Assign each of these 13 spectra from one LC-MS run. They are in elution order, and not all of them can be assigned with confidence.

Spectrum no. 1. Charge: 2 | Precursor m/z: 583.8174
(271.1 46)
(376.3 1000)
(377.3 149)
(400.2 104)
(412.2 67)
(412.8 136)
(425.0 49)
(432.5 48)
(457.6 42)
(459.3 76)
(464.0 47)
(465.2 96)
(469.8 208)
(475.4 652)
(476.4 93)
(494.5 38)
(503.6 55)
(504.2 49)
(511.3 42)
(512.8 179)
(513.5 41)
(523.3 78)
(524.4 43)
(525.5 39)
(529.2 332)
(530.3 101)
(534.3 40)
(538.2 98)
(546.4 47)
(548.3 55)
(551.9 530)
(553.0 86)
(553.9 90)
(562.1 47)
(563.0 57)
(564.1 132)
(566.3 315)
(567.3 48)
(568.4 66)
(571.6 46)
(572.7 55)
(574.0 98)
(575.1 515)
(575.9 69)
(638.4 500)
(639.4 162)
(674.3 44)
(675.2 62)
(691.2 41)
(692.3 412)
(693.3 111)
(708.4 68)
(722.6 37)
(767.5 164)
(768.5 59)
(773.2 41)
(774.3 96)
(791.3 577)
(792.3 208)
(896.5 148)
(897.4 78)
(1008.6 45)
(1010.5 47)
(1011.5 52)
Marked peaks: 376.3 -> y1 +K(+229.16), 475.4 -> y2 +V, 638.4 -> y3 +Y, 767.5 -> y4 +E, 896.5 -> y5 +E, 512.8 -> y6 2+ +Q, 548.3 -> y7 2+ +A, 271.1 -> b3 +AAQ, 400.2 -> b4 +E, 529.2 -> b5 +E, 692.3 -> b6 +Y, 791.3 -> b7 +V, 674.3 -> b6-H2O, 675.2 -> b6-NH3, 774.3 -> b7-NH3, 575.1 -> precursor-H2O 2+, 377.3 -> y1 iso1, 476.4 -> y2 iso1, 530.3 -> b5 iso1, 639.4 -> y3 iso1, 693.3 -> b6 iso1, 768.5 -> y4 iso1, 792.3 -> b7 iso1, 897.4 -> y5 iso1
First choice: AAQEEYVK(+229.16), secure, 99%
Formula: C49[13C]4H84N11[15N]O17; Share of listed intensity explained: 64%; Cleavages seen: 7 of 7; Precursor neutral mass: 1165.620 Da

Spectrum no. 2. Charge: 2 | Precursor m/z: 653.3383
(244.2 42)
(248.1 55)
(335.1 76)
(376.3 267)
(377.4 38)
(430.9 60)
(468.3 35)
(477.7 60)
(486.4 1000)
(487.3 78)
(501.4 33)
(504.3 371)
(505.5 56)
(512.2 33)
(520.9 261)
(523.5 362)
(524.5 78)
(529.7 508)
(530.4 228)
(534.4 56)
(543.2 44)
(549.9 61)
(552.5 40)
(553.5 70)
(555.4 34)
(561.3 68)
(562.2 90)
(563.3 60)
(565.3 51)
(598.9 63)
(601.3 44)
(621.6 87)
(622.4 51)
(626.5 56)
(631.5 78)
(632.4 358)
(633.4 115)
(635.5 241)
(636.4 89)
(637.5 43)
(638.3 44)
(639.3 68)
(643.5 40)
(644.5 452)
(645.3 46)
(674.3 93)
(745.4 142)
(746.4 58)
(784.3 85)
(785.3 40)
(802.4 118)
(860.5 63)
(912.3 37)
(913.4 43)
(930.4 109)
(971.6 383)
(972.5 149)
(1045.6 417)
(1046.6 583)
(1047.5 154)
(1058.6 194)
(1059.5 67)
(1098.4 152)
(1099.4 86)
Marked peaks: 376.3 -> y1 +K(+229.16), 504.3 -> y2 +Q, 632.4 -> y3 +Q, 745.4 -> y4 +L, 971.6 -> y6 +PE, 1058.6 -> y7 +S, 529.7 -> y7 2+, 248.1 -> b2 +SC(+57.02), 335.1 -> b3 +S, 561.3 -> b5 +PE, 674.3 -> b6 +L, 802.4 -> b7 +Q, 930.4 -> b8 +Q, 520.9 -> y7-H2O 2+, 543.2 -> b5-H2O, 784.3 -> b7-H2O, 913.4 -> b8-NH3, 486.4 -> y2-H2O or y6 2+, 644.5 -> precursor-H2O 2+, 377.4 -> y1 iso1, 505.5 -> y2 iso1, 633.4 -> y3 iso1, 746.4 -> y4 iso1, 972.5 -> y6 iso1, 1059.5 -> y7 iso1
First choice: SC(+57.02)SPELQQK(+229.16), secure, 99%
Formula: C51[13C]4H93N14[15N]O19S; Share of listed intensity explained: 56%; Cleavages seen: 6 of 8; Precursor neutral mass: 1304.662 Da

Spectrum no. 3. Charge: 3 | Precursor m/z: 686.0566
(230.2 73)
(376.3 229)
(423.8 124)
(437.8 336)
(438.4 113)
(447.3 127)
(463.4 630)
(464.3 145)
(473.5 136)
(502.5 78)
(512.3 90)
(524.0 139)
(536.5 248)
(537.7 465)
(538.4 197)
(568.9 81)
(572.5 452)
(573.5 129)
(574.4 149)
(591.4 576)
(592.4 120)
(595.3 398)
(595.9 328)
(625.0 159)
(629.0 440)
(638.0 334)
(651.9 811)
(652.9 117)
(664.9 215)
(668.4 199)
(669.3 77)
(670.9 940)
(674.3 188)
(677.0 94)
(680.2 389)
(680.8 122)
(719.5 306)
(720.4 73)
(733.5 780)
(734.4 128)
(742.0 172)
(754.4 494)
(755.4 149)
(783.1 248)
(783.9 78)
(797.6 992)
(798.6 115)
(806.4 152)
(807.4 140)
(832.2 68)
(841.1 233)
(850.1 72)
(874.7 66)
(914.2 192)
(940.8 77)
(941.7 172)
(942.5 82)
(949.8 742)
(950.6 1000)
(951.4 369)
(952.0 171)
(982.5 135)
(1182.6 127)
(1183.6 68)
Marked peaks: 376.3 -> y1 +K(+229.16), 463.4 -> y2 +S, 591.4 -> y3 +Q, 754.4 -> y4 +Y, 982.5 -> y6 +S(+27.99)L, 1182.6 -> y8 +AE, 674.3 -> b2 +(+229.16)-SK(+229.16), 874.7 -> b4 +AE, 437.8 -> b4 2+, 473.5 -> b5 2+ +A, 537.7 -> b6 2+ +E, 595.3 -> b7 2+ +S(+27.99), 651.9 -> b8 2+ +L, 733.5 -> b9 2+ +Y, 797.6 -> b10 2+ +Q, 841.1 -> b11 2+ +S, 574.4 -> y3-NH3, 832.2 -> b11-H2O 2+, 680.2 -> precursor-H2O 3+, 464.3 -> y2 iso1, 592.4 -> y3 iso1, 755.4 -> y4 iso1, 1183.6 -> y8 iso1
First choice: (+229.16)-SK(+229.16)AEAES(+27.99)LYQSK(+229.16), probable, 90%
Formula: C82[13C]12H153N18[15N]3O29; Share of listed intensity explained: 46%; Cleavages seen: 9 of 11; Precursor neutral mass: 2055.148 Da

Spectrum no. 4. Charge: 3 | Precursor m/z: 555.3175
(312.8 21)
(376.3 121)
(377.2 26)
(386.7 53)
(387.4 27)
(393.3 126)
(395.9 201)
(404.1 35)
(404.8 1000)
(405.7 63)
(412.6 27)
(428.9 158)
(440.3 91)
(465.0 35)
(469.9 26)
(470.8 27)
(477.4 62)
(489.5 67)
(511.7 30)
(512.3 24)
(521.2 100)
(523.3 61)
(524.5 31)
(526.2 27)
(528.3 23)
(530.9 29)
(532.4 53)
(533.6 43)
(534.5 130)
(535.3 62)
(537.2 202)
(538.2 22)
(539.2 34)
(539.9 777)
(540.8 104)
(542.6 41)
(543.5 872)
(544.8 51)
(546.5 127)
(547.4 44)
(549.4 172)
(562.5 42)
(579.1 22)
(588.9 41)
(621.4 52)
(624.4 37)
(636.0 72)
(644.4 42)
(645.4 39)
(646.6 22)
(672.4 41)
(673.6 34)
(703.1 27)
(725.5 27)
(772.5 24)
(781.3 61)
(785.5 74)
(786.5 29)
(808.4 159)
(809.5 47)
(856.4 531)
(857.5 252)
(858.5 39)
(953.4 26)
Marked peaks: 376.3 -> y1 +K(+229.16), 523.3 -> y2 +M(+15.99), 624.4 -> y3 +T, 808.4 -> y5 +PS, 404.8 -> y5 2+, 440.3 -> y6 2+ +A, 532.4 -> y8 2+ +AL, 672.4 -> b4, 785.5 -> b5 +L, 393.3 -> b5 2+, 856.4 -> b6 +A, 428.9 -> b6 2+, 521.2 -> b8 2+ +PS, 395.9 -> y5-H2O 2+, 549.4 -> precursor-H2O 3+, 377.2 -> y1 iso1, 786.5 -> b5 iso1, 809.5 -> y5 iso1, 857.5 -> b6 iso1
First choice: (+229.16)-EIT(+27.99)ALAPSTM(+15.99)K(+229.16), favoured, 80%
Precursor neutral mass: 1662.931 Da

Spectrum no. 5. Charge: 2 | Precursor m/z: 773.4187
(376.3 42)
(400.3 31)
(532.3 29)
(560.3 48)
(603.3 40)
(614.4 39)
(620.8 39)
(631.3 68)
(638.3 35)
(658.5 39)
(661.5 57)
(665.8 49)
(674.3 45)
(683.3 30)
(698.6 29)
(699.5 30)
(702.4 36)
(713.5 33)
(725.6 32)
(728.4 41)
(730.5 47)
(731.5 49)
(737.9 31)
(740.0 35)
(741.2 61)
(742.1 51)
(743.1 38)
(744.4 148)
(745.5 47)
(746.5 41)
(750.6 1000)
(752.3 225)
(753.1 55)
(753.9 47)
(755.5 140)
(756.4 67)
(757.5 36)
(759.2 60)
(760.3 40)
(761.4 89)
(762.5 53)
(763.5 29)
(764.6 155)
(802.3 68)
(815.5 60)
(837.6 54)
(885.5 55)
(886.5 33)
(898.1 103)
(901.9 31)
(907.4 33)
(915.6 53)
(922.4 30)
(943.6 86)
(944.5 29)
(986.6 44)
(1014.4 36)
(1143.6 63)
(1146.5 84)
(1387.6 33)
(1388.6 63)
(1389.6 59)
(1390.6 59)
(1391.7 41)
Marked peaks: 731.5 -> y6, 802.3 -> y7 +A, 1146.5 -> y10 +C(+57.02)AI, 400.3 -> b2 +(+229.16)-GL, 560.3 -> b3 +C(+57.02), 631.3 -> b4 +A, 744.4 -> b5 +I, 815.5 -> b6 +A, 943.6 -> b7 +Q, 1014.4 -> b8 +A, 1143.6 -> b9 +E, 764.6 -> precursor-H2O 2+, 745.5 -> b5 iso1, 944.5 -> b7 iso1
First choice: (+229.16)-GLC(+57.02)AIAQAES(+27.99)LR, probable, 85%
Formula: C62[13C]4H113N18[15N]O21S; Share of listed intensity explained: 22%; Cleavages seen: 8 of 11; Precursor neutral mass: 1544.823 Da

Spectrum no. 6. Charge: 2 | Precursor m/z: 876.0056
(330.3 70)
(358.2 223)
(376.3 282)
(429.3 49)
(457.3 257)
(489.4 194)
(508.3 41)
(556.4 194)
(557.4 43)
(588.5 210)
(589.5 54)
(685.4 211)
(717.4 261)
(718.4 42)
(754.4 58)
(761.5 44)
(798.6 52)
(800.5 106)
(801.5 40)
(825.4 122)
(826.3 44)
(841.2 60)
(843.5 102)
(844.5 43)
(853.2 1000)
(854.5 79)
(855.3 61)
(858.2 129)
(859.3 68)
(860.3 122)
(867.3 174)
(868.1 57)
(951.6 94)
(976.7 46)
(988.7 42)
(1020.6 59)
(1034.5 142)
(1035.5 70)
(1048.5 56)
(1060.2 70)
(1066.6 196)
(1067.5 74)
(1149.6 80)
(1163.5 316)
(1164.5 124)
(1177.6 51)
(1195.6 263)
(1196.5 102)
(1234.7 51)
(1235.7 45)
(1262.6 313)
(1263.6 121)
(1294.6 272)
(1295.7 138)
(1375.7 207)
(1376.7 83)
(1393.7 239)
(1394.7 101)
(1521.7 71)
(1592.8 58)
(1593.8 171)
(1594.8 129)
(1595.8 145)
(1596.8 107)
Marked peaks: 376.3 -> y1 +K(+229.16), 489.4 -> y2 +I, 588.5 -> y3 +V, 717.4 -> y4 +E, 951.6 -> y6 +AY, 1066.6 -> y7 +S(+27.99), 1195.6 -> y8 +E, 1294.6 -> y9 +V, 1393.7 -> y10 +V, 358.2 -> b1 +(+229.16)-Q, 457.3 -> b2 +V, 556.4 -> b3 +V, 685.4 -> b4 +E, 800.5 -> b5 +S(+27.99), 1034.5 -> b7 +AY, 1163.5 -> b8 +E, 1262.6 -> b9 +V, 1375.7 -> b10 +I, 1048.5 -> y7-H2O, 1177.6 -> y8-H2O, 854.5 -> b6-NH3, 330.3 -> a1, 429.3 -> a2, 1234.7 -> a9, 867.3 -> precursor-H2O 2+, 557.4 -> b3 iso1, 589.5 -> y3 iso1, 718.4 -> y4 iso1, 801.5 -> b5 iso1, 1035.5 -> b7 iso1, 1067.5 -> y7 iso1, 1164.5 -> b8 iso1, 1196.5 -> y8 iso1, 1263.6 -> b9 iso1, 1295.7 -> y9 iso1, 1394.7 -> y10 iso1
First choice: (+229.16)-QVVES(+27.99)AYEVIK(+229.16), probable, 85%
Formula: C74[13C]8H133N15[15N]2O24; Share of listed intensity explained: 64%; Cleavages seen: 9 of 10; Precursor neutral mass: 1749.997 Da

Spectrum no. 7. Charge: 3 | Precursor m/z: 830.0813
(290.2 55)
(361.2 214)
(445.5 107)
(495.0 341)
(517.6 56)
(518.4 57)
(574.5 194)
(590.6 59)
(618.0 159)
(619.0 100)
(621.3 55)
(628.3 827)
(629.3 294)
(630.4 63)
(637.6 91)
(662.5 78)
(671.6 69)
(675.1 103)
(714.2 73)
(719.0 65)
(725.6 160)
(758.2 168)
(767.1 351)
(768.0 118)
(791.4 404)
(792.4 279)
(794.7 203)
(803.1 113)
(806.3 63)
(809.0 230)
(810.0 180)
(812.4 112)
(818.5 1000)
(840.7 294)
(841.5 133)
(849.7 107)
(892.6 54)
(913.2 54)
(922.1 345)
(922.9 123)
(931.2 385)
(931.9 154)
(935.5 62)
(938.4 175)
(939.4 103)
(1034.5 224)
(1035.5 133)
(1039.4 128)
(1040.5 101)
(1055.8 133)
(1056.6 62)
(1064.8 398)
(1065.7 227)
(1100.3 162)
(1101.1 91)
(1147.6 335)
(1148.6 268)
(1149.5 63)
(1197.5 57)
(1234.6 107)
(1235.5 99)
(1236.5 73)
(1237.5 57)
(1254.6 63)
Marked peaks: 290.2 -> y2 +DR, 361.2 -> y3 +A, 628.3 -> y6 +PGI, 791.4 -> y7 +Y, 938.4 -> y8 +M(+15.99), 1039.4 -> y9 +T, 1197.5 -> y11 +GT, 1254.6 -> y12 +G, 671.6 -> y13 2+ +S, 621.3 -> b3 +(+229.16)-DLY, 935.5 -> b6 +ANT(+27.99), 1034.5 -> b7 +V, 1147.6 -> b8 +L, 1234.6 -> b9 +S, 675.1 -> b11 2+ +GG, 725.6 -> b12 2+ +T, 849.7 -> b14 2+ +TM(+15.99), 931.2 -> b15 2+ +Y, 1064.8 -> b18 2+ +PGI, 1100.3 -> b19 2+ +A, 719.0 -> y14-H2O 2+, 637.6 -> b10-H2O 2+, 767.1 -> b13-H2O 2+, 922.1 -> b15-H2O 2+, 629.3 -> y6 iso1, 939.4 -> y8 iso1, 1035.5 -> b7 iso1, 1040.5 -> y9 iso1, 1148.6 -> b8 iso1, 1235.5 -> b9 iso1
First choice: (+229.16)-DLYANT(+27.99)VLSGGTTM(+15.99)YPGIADR, probable, 90%
Formula: C105[13C]4H171N26[15N]O37S; Share of listed intensity explained: 53%; Cleavages seen: 13 of 20; Precursor neutral mass: 2487.222 Da

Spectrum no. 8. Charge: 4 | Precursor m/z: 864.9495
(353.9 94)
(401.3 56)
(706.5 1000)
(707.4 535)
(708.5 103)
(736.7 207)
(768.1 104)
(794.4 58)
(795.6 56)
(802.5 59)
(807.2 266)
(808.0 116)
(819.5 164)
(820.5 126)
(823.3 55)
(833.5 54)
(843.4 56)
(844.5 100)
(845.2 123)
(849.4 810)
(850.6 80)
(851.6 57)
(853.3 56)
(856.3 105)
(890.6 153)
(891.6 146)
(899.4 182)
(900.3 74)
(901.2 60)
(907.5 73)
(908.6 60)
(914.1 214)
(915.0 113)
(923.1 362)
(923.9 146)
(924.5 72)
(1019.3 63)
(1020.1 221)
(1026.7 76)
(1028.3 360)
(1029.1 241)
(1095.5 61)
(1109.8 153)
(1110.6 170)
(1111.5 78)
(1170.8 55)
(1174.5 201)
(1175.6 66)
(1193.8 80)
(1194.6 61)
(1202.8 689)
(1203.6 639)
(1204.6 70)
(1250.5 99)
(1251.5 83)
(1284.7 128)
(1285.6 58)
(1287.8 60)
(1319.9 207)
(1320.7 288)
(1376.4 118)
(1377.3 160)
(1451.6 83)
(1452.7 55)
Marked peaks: -
First choice: unidentified
Precursor neutral mass: 3455.769 Da

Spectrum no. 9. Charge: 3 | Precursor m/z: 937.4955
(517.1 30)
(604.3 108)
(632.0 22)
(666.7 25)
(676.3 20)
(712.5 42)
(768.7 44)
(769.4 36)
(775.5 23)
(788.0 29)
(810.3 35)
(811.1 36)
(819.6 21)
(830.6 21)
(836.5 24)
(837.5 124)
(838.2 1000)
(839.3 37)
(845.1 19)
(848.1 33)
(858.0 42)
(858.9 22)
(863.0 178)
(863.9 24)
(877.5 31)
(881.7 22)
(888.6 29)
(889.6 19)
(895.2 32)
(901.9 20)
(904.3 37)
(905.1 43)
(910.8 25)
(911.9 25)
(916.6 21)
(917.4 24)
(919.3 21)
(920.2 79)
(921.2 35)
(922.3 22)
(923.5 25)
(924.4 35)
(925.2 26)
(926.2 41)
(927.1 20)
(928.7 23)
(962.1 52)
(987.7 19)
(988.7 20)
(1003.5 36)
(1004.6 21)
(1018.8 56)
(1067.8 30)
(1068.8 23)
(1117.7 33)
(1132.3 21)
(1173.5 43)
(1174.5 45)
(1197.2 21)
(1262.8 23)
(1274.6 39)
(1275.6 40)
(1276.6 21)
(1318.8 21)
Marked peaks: 676.3 -> y5, 775.5 -> y6 +V, 888.6 -> y7 +L, 1003.5 -> y8 +D, 1173.5 -> y10 +GL, 1274.6 -> y11 +T, 837.5 -> b5, 889.6 -> y7 iso1, 1004.6 -> y8 iso1
First choice: (+229.16)-LQ(+0.98)VEHPVTEC(+57.02)ITGLDLVQEMIR, probable, 85%
Formula: C119[13C]4H205N30[15N]O39S2; Share of listed intensity explained: 11%; Cleavages seen: 7 of 21; Precursor neutral mass: 2809.465 Da

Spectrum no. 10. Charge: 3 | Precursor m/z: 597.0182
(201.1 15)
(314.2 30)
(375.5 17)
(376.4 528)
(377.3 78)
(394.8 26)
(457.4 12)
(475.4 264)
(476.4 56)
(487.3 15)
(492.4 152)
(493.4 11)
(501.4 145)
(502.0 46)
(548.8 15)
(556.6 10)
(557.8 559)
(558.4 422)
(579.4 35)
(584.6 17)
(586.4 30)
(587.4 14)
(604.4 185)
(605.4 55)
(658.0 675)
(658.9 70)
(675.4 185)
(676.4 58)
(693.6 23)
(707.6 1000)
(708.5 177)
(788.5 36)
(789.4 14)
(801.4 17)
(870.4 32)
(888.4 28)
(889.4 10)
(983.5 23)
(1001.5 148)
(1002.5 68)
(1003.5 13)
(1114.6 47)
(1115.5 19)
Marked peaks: 376.4 -> y1 +K(+229.16), 475.4 -> y2 +V, 604.4 -> y3 +E, 675.4 -> y4 +A, 788.5 -> y5 +I, 394.8 -> y5 2+, 801.4 -> b5, 888.4 -> b6 +S, 1001.5 -> b7 +I, 501.4 -> b7 2+, 1114.6 -> b8 +I, 557.8 -> b8 2+, 658.0 -> b10 2+ +AE, 707.6 -> b11 2+ +V, 586.4 -> y3-H2O, 870.4 -> b6-H2O, 983.5 -> b7-H2O, 492.4 -> b7-H2O 2+, 377.3 -> y1 iso1, 476.4 -> y2 iso1, 587.4 -> y3-H2O iso1, 605.4 -> y3 iso1, 676.4 -> y4 iso1, 789.4 -> y5 iso1, 889.4 -> b6 iso1, 1002.5 -> b7 iso1, 1115.5 -> b8 iso1
First choice: (+229.16)-S(+27.99)LDLDSIIAEVK(+229.16), probable, 85%
Formula: C74[13C]8H139N15[15N]2O26; Share of listed intensity explained: 83%; Cleavages seen: 7 of 11; Precursor neutral mass: 1788.033 Da

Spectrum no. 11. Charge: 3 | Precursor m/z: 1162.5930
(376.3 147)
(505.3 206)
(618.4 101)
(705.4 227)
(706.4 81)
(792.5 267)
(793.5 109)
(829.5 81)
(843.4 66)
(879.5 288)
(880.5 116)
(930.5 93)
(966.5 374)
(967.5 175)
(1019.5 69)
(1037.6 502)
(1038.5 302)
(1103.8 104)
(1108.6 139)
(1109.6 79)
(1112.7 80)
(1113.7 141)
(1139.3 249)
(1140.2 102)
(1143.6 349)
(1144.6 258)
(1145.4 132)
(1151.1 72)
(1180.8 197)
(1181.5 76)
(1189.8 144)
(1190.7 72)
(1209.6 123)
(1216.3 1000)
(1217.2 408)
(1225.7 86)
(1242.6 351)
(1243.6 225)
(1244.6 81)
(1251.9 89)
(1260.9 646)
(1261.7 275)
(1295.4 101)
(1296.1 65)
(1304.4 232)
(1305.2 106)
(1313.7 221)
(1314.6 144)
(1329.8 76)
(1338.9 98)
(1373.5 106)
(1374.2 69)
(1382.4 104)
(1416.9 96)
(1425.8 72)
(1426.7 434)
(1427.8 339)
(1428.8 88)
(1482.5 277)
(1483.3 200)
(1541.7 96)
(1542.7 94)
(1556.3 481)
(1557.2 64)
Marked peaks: 376.3 -> y1 +K(+229.16), 505.3 -> y2 +E, 618.4 -> y3 +L, 705.4 -> y4 +S, 792.5 -> y5 +S, 879.5 -> y6 +S, 966.5 -> y7 +S, 1037.6 -> y8 +A, 1108.6 -> y9 +A, 1209.6 -> y10 +T, 829.5 -> b3 +(+229.16)-EK(+229.16)L, 1143.6 -> b5 +C(+47.98)Y, 1242.6 -> b6 +V, 1313.7 -> b7 +A, 1426.7 -> b8 +L, 1541.7 -> b9 +D, 1103.8 -> b14 2+, 1139.3 -> b15 2+ +A, 1189.8 -> b16 2+ +T, 1260.9 -> b18 2+ +AA, 1304.4 -> b19 2+ +S, 1019.5 -> y8-H2O, 1113.7 -> y19-H2O 2+, 1216.3 -> b17-H2O 2+, 1338.9 -> b20-H2O 2+, 1425.8 -> b22-H2O 2+, 793.5 -> y5 iso1, 880.5 -> y6 iso1, 967.5 -> y7 iso1, 1038.5 -> y8 iso1, 1109.6 -> y9 iso1, 1144.6 -> b5 iso1, 1243.6 -> b6 iso1, 1314.6 -> b7 iso1, 1427.8 -> b8 iso1, 1542.7 -> b9 iso1
First choice: (+229.16)-EK(+229.16)LC(+47.98)YVALDFEQEMATAASSSSLEK(+229.16), probable, 85%
Formula: C142[13C]12H248N31[15N]3O52S2; Share of listed intensity explained: 69%; Cleavages seen: 17 of 24; Precursor neutral mass: 3484.757 Da

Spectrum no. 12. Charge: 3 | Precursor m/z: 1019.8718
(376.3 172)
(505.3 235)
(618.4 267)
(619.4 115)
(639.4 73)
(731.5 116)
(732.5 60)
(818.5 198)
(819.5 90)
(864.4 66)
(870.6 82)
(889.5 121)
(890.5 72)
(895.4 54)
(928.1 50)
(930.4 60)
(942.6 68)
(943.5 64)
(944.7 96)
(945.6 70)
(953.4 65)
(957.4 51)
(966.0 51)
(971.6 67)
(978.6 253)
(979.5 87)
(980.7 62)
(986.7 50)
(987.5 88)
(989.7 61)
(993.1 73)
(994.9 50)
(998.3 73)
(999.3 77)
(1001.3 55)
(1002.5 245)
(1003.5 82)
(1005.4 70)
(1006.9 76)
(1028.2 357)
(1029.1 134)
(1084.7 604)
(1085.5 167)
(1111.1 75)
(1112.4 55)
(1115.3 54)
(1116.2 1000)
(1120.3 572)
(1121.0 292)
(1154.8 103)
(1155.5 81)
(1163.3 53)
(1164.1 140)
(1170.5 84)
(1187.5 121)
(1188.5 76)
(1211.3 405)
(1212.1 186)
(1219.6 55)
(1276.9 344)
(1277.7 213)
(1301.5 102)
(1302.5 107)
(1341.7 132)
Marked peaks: 376.3 -> y1 +K(+229.16), 505.3 -> y2 +E, 618.4 -> y3 +L, 731.5 -> y4 +L, 818.5 -> y5 +S, 889.5 -> y6 +A, 1002.5 -> y7 +I, 639.4 -> b3 +(+229.16)-M(+15.99)VY, 987.5 -> b6 +STC(+57.02), 1187.5 -> b8 +SL, 1301.5 -> b9 +N, 978.6 -> b15 2+, 1028.2 -> b16 2+ +V, 1084.7 -> b17 2+ +I, 1120.3 -> b18 2+ +A, 1276.9 -> b21 2+ +SLL, 1111.1 -> b18-H2O 2+, 1211.3 -> b20-H2O 2+, 1154.8 -> b19-H2O 2+ or y9-H2O, 619.4 -> y3 iso1, 732.5 -> y4 iso1, 819.5 -> y5 iso1, 890.5 -> y6 iso1, 1003.5 -> y7 iso1, 1188.5 -> b8 iso1
First choice: (+229.16)-M(+15.99)VYSTC(+57.02)SLNPIEDEAVIASLLEK(+229.16) at M+1, probable, 90% or (+229.16)-M(+15.99)VYSTC(+57.02)SLN(+0.98)PIEDEAVIASLLEK(+229.16), outside chance, 10%
Either deamidation, or the instrument picked a heavier isotope.
Formula: C128[13C]8H224N28[15N]2O44S2; Share of listed intensity explained: 53%; Cleavages seen: 12 of 22; Precursor neutral mass: 3056.594 Da (M+1 peak)

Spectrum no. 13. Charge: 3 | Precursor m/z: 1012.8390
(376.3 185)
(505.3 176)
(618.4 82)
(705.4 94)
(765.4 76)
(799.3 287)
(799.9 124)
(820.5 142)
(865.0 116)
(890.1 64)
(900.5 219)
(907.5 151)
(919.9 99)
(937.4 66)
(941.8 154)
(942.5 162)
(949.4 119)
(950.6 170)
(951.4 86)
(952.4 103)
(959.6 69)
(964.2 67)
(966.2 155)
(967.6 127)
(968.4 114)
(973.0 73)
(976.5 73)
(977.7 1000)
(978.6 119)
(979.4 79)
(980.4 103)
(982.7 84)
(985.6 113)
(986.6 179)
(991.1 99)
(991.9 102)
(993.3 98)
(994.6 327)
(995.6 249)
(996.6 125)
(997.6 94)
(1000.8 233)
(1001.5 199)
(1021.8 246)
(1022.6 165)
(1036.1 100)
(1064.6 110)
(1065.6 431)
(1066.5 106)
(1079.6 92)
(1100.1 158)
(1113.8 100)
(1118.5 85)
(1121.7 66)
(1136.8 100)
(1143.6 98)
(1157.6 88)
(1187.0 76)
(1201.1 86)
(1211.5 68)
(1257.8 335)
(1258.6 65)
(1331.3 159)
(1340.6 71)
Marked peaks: 376.3 -> y1 +K(+229.16), 505.3 -> y2 +E, 618.4 -> y3 +L, 705.4 -> y4 +S, 820.5 -> y5 +S(+27.99), 907.5 -> y6 +S, 994.6 -> y7 +S, 1065.6 -> y8 +A, 1136.8 -> y19 2+, 765.4 -> b4, 949.4 -> b6 +AL, 1064.6 -> b7 +D, 1340.6 -> b9 +FE, 865.0 -> b12 2+ +QEM, 900.5 -> b13 2+ +A, 986.6 -> b15 2+ +TA, 1331.3 -> b22 2+, 976.5 -> y7-H2O, 977.7 -> b15-H2O 2+, 1100.1 -> b18-H2O 2+, 1157.6 -> b19-H2O 2+, 1201.1 -> b20-H2O 2+, 1257.8 -> b21-H2O 2+, 995.6 -> y7 iso1, 1066.5 -> y8 iso1
First choice: (+229.16)-LC(+57.02)YVALDFEQEMATAASSS(+27.99)SLEK(+229.16), favoured, 75% or (+229.16)-LC(+57.02)YVALDFEQEMATAASSSS(+27.99)LEK(+229.16), outside chance, 10% or (+229.16)-LC(+57.02)YVALDFEQEMATAASS(+27.99)SSLEK(+229.16), outside chance, 5%
Same sequence; the site is what is uncertain.
Precursor neutral mass: 3035.495 Da

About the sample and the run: Species of origin: Homo sapiens. The study characterises ABD957, a selective covalent inhibitor of ABHD17 depalmitoylases, and its effects on N-Ras and proteome-wide protein palmitoylation in NRAS-mutant acute myeloid leukemia cells. OCI-AML3 cells were treated with inhibitors (for example ABD957 or Palmostatin M) and metabolically labelled in situ with the alkyne fatty acid probe 17-ODYA. Labelled proteins were then enriched and quantified by LC-MS. Experimental condition: strain: OCI-AML3; material: cells. Enzyme: trypsin. Fragmentation type: CID. Fragment m/z values are accurate only to about 0.5.